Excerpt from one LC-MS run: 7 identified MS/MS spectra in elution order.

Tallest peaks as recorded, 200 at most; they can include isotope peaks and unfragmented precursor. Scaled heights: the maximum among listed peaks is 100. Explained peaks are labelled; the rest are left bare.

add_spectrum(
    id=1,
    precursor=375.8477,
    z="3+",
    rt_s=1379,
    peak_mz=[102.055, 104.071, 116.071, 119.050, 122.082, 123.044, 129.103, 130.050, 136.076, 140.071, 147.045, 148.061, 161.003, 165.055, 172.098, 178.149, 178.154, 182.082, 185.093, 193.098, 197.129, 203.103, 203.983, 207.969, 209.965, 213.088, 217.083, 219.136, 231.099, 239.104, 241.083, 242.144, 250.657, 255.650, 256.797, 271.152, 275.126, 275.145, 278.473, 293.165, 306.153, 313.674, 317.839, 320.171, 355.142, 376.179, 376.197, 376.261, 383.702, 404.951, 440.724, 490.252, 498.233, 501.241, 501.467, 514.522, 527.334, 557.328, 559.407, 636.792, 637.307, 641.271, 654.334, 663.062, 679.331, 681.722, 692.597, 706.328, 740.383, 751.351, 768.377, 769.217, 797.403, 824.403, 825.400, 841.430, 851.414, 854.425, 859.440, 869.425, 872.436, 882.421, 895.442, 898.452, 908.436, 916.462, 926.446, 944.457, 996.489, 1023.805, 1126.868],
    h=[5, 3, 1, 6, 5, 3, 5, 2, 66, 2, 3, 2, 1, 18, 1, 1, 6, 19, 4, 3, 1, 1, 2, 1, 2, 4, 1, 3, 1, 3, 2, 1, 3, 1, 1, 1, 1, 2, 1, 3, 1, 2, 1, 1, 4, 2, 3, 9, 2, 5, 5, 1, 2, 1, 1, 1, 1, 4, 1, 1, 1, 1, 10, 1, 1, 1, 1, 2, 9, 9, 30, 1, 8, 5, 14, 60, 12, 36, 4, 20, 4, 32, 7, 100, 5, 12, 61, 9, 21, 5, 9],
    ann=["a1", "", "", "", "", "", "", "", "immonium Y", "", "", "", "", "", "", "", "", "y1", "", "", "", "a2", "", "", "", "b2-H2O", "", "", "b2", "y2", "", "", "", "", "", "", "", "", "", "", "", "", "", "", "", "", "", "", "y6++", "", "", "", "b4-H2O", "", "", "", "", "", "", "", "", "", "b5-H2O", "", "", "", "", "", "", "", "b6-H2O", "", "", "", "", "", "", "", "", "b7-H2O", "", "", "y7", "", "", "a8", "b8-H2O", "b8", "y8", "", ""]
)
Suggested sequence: ETERRNTGY [0.99]
Molecular formula: C45H72N16O18
Calculated monoisotopic mass: 1124.5210 Da
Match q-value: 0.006
Source protein: Inositol polyphosphate 4-phosphatase type II (INPP4B, O15327)
Order not shown by the fragments: R4-T7

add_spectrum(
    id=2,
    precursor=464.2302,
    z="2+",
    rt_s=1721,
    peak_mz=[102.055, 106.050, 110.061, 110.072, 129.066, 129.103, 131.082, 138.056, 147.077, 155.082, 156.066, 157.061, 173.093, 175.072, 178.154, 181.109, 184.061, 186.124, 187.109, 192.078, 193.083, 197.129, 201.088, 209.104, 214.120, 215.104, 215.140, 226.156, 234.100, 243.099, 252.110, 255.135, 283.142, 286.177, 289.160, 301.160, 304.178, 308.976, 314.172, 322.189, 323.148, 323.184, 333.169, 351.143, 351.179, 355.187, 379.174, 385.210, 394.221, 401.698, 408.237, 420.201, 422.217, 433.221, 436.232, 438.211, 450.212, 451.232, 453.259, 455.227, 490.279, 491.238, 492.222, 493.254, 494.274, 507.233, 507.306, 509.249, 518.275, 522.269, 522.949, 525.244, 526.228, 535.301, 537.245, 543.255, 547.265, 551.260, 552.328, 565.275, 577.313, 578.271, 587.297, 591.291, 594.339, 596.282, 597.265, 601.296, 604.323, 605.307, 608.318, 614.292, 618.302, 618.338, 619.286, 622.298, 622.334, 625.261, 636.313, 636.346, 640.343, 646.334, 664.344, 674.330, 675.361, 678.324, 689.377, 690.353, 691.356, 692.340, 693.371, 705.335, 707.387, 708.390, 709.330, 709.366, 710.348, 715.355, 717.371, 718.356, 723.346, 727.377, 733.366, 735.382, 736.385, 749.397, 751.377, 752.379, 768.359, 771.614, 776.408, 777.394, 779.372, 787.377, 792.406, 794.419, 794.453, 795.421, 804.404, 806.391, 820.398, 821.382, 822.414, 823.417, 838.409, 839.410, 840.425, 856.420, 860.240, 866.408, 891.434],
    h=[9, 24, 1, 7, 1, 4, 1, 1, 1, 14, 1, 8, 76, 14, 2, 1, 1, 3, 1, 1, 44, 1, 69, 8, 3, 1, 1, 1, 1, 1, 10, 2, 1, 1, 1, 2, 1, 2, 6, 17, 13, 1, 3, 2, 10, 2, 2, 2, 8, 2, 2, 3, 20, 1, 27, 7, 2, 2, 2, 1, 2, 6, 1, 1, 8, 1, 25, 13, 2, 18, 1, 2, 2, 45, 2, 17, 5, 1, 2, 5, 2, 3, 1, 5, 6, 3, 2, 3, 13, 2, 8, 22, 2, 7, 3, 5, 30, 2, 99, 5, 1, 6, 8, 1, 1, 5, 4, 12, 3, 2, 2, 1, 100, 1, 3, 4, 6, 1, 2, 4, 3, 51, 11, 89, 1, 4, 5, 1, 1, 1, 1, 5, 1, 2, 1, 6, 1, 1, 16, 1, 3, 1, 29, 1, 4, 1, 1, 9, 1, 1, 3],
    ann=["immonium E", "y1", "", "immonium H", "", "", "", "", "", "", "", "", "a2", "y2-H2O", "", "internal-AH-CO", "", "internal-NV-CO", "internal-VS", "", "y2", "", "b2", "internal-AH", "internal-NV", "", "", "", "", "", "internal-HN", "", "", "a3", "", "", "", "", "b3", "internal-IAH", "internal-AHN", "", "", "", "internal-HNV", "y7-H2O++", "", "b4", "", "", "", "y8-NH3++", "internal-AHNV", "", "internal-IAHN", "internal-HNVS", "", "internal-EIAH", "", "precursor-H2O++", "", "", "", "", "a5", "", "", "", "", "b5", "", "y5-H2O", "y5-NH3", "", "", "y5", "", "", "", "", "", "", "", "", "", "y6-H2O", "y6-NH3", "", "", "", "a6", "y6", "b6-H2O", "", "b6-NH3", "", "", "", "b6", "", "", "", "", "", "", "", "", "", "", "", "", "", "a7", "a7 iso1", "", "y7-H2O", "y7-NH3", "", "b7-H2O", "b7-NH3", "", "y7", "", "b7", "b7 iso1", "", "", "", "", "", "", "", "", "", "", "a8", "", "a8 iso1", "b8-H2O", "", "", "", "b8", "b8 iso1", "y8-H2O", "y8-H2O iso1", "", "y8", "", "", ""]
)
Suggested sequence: AEIAHNVSS [0.99]
Molecular formula: C38H62N12O15
Calculated monoisotopic mass: 926.4458 Da
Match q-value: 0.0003
Source protein: Large ribosomal subunit protein eL32 (RPL32, P62910)
Order not shown by the fragments: none

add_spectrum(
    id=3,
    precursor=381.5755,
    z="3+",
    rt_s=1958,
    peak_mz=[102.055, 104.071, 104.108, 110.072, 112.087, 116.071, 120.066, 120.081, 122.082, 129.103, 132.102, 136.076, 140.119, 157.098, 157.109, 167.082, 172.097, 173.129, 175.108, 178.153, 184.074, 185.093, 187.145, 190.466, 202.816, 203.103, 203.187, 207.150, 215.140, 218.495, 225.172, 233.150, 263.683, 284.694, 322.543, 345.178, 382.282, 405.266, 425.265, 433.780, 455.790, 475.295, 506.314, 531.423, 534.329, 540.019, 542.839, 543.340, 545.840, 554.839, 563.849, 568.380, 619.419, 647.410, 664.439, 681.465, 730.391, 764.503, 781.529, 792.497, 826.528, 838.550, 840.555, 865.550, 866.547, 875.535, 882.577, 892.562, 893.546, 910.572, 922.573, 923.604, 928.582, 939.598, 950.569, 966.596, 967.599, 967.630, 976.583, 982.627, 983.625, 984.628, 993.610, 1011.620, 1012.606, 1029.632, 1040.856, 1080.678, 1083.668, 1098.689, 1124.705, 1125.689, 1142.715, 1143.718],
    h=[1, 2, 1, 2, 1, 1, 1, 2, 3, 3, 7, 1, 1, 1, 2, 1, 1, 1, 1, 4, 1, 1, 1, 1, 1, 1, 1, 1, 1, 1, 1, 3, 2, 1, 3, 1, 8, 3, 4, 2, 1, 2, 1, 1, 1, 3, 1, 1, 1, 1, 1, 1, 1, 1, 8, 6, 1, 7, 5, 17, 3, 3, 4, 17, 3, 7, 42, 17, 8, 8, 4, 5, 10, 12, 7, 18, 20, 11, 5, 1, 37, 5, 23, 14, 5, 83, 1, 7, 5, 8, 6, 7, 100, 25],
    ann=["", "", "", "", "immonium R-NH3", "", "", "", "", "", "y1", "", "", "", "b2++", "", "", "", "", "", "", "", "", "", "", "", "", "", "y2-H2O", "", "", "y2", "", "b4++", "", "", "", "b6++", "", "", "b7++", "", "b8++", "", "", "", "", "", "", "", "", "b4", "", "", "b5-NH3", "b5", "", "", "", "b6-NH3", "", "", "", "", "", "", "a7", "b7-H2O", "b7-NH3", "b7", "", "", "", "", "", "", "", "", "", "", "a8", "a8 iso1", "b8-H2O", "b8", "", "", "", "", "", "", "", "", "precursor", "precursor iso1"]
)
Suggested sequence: RRVRLQTTL [0.99]
Molecular formula: C48H91N19O13
Calculated monoisotopic mass: 1141.7044 Da
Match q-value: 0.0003
Source protein: Nucleoprotein TPR (TPR, P12270)
Order not shown by the fragments: V3-R4

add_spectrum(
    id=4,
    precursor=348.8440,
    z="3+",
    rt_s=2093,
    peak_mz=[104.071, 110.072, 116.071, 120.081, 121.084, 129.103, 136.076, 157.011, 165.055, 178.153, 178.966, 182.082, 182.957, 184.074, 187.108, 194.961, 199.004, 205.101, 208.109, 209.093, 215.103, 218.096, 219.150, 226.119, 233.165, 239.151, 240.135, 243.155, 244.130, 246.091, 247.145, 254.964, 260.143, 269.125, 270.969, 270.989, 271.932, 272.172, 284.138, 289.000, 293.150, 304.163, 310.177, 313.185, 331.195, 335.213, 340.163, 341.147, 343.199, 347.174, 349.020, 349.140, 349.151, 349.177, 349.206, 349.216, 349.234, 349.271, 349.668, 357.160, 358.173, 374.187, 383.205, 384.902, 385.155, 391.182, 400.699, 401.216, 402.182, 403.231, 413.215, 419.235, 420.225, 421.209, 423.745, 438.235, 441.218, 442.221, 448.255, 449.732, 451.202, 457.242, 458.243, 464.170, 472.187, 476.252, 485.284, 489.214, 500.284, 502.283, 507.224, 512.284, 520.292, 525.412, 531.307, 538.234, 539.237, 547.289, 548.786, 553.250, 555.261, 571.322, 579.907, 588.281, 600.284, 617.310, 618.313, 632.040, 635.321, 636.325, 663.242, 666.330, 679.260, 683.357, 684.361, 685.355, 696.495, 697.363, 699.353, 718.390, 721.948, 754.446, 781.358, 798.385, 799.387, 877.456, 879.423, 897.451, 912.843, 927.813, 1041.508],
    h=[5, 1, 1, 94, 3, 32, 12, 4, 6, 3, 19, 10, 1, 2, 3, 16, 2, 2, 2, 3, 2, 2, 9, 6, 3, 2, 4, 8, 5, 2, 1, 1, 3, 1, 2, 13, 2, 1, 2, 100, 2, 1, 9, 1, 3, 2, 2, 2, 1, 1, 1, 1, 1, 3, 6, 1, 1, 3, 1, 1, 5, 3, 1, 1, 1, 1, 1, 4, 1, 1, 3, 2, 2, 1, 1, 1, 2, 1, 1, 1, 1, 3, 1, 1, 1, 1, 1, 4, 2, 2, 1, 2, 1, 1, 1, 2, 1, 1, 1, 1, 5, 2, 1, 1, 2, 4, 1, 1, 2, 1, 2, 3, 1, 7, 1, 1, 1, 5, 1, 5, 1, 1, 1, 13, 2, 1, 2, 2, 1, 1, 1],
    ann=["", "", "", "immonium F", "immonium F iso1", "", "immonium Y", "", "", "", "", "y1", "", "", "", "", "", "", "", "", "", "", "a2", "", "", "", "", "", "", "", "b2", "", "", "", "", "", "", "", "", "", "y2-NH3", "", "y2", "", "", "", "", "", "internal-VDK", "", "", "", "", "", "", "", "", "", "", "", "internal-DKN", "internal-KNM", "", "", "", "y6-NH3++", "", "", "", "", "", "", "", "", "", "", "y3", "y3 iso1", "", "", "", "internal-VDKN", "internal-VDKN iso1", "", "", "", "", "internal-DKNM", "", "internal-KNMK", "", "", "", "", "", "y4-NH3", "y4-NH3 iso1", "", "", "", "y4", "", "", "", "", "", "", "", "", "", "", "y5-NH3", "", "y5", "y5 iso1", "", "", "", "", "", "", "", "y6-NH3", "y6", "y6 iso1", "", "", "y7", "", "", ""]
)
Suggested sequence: FVDKNMKY [0.99]
Molecular formula: C48H73N11O13S
Calculated monoisotopic mass: 1043.5110 Da
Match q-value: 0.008
Source protein: Baculoviral IAP repeat-containing protein 2 (BIRC2, Q13490)
Order not shown by the fragments: none

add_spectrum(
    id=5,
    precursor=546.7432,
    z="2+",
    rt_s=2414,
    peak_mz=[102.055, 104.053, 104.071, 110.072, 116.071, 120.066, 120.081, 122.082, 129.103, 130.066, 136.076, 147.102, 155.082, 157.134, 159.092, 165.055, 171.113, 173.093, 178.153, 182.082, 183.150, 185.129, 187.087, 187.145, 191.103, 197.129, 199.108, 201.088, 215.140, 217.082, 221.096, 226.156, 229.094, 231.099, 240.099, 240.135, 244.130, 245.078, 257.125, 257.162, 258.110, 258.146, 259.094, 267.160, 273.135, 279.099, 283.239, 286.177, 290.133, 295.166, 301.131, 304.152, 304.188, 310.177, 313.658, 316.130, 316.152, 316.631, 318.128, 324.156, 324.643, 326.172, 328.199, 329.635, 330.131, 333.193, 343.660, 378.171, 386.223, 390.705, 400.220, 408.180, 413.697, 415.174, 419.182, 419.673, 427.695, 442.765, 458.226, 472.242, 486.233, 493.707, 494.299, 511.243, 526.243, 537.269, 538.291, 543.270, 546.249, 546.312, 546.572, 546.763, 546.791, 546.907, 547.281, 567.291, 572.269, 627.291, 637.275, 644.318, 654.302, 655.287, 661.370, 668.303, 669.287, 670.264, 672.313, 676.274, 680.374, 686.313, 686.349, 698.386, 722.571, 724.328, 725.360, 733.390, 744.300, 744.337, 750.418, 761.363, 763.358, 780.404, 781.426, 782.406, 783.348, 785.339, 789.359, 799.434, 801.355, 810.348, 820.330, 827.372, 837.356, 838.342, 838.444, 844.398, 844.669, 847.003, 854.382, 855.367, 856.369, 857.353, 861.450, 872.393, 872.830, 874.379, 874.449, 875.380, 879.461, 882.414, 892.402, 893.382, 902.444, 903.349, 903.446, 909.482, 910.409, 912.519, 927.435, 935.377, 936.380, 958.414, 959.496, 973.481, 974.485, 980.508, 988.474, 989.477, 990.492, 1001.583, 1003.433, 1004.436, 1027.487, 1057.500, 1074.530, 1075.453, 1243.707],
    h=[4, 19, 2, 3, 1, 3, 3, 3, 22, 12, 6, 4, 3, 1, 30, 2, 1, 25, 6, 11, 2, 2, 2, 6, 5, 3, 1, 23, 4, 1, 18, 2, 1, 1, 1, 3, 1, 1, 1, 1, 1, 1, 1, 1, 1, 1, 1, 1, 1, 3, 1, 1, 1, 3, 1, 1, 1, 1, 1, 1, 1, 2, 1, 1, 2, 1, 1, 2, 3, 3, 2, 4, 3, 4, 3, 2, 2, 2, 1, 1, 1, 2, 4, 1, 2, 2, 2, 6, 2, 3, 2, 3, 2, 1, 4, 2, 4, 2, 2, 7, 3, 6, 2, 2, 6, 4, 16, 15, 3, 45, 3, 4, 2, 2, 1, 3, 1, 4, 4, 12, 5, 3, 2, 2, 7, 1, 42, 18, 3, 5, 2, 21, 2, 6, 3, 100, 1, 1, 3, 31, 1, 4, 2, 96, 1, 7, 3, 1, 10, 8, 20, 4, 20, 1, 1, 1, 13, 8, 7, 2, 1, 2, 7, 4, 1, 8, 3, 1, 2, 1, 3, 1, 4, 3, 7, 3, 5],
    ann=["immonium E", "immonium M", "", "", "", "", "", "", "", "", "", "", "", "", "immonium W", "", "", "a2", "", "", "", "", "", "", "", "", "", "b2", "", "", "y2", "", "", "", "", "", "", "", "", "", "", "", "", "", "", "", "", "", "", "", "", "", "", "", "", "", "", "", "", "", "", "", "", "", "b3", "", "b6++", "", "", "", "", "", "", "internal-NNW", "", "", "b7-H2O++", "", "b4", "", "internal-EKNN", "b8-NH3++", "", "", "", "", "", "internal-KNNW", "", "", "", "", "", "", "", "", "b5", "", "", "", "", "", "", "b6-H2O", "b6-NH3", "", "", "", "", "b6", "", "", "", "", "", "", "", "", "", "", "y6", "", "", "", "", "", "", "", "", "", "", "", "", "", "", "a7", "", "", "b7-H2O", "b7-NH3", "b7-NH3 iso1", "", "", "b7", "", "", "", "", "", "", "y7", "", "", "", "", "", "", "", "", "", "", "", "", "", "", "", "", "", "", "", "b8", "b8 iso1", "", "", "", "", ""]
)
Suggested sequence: AEEKNNWMA [0.99]
Molecular formula: C46H69N13O16S
Calculated monoisotopic mass: 1091.4706 Da
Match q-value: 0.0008
Order not shown by the fragments: A1-E2

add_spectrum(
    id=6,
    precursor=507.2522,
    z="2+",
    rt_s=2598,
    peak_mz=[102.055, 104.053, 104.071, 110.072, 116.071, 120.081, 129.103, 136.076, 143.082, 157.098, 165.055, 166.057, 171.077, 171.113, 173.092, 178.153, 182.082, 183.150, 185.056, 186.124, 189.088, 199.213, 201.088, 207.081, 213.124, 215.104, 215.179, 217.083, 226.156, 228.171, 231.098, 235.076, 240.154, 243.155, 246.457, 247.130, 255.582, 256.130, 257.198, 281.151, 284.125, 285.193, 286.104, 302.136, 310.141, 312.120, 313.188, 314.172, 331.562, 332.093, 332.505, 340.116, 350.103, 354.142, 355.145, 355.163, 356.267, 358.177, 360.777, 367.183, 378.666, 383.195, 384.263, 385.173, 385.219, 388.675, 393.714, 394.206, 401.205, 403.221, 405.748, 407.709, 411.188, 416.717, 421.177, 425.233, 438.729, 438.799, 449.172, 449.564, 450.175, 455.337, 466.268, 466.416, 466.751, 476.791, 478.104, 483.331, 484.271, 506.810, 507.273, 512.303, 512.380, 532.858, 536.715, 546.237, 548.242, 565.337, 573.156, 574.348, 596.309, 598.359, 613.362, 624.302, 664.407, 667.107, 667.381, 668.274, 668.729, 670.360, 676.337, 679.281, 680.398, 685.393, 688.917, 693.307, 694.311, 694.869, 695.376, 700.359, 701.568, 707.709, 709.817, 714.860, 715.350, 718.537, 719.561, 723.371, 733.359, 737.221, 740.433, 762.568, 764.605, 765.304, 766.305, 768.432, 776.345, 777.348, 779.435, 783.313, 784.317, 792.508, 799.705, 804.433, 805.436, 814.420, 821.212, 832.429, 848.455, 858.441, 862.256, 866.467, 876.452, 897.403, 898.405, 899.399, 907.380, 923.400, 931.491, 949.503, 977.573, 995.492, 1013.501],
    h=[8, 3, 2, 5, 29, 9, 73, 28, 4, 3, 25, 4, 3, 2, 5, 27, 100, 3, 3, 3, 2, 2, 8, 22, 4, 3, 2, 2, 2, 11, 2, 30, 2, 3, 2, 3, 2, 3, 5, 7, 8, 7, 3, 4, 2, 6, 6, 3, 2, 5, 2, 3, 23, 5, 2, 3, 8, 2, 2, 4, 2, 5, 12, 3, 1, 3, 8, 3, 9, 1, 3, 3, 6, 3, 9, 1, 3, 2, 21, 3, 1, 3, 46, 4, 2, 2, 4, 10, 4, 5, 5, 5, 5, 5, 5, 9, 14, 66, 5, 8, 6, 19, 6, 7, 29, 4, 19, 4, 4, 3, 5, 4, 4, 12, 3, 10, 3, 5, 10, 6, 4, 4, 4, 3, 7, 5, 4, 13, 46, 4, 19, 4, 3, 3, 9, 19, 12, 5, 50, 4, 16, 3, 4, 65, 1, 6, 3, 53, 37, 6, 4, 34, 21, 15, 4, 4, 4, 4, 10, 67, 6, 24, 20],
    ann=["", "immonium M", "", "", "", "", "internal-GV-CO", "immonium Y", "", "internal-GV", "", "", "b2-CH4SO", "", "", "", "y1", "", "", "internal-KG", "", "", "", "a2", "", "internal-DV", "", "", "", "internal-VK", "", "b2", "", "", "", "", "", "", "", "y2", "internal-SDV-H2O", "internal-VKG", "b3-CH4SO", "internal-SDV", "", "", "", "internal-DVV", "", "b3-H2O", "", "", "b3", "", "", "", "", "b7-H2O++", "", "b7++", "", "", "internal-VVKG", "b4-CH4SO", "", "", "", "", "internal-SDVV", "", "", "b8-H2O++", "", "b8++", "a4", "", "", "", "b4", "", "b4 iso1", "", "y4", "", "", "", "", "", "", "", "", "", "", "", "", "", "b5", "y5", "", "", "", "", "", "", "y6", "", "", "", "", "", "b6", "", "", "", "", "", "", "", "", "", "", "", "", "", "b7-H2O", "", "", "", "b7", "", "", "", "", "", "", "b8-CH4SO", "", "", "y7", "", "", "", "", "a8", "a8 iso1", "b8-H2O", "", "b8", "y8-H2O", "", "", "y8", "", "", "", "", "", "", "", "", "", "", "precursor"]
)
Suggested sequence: M[+15.9949]SDVVKGVY [0.99]
Molecular formula: C44H72N10O15S
Calculated monoisotopic mass: 1012.4899 Da
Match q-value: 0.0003
Source protein: La-related protein 4 (LARP4, Q71RC2)
Order not shown by the fragments: none

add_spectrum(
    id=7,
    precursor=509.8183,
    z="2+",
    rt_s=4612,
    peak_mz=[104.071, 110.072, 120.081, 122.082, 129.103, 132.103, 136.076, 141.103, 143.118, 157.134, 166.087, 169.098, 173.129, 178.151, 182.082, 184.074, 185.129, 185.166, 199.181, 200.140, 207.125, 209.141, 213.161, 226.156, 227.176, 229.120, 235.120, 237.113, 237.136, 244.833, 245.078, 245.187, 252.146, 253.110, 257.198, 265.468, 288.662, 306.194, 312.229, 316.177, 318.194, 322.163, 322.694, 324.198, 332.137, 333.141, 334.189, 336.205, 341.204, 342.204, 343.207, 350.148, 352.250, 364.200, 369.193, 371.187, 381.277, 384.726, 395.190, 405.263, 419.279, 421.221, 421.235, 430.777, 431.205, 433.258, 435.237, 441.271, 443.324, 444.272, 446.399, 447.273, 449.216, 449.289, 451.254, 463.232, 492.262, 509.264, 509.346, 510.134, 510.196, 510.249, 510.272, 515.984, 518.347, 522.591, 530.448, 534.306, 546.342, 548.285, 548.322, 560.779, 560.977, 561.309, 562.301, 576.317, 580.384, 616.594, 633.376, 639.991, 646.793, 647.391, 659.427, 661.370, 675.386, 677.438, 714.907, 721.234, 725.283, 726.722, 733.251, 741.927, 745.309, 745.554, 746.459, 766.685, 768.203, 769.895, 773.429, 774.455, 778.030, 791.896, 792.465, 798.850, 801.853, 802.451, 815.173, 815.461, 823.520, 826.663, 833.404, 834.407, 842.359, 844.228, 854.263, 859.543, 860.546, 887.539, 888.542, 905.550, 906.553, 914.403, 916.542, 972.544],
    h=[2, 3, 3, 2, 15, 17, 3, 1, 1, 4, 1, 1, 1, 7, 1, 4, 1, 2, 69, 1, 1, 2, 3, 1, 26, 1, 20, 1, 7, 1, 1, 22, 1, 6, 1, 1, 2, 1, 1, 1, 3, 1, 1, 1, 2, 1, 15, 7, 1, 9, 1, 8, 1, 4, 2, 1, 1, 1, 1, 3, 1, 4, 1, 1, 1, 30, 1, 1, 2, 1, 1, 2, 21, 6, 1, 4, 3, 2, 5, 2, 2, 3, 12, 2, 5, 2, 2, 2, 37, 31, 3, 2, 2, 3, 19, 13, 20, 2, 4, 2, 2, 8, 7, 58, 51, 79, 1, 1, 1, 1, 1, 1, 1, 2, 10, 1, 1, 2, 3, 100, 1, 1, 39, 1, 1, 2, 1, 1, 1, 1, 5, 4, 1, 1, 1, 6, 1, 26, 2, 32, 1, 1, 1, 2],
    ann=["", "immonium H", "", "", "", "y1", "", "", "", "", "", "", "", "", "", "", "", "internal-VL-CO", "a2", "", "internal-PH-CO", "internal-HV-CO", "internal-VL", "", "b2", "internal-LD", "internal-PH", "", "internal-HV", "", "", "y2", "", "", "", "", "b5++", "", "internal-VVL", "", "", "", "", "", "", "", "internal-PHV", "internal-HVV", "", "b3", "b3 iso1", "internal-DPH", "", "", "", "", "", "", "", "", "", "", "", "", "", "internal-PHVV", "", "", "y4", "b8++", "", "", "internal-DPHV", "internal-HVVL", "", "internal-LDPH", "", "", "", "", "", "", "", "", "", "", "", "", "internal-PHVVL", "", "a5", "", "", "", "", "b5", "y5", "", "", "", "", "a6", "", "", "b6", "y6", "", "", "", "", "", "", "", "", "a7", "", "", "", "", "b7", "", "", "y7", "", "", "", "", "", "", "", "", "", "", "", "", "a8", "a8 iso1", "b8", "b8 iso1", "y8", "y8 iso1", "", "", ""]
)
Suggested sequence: ILDPHVVLL [0.99]
Molecular formula: C49H83N11O12
Calculated monoisotopic mass: 1017.6223 Da
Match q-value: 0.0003
Source protein: Nuclear pore complex protein Nup88 (NUP88, Q99567)
Order not shown by the fragments: none

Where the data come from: The sample was obtained from Homo sapiens. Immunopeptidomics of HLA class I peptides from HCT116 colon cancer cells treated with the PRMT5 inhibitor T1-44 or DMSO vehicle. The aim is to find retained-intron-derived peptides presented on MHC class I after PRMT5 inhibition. The sample: strain: HCT116; material: colon cancer cells. No enzymatic digestion preceded the measurement of these peptides. Note that the instrument was Orbitrap Fusion Lumos.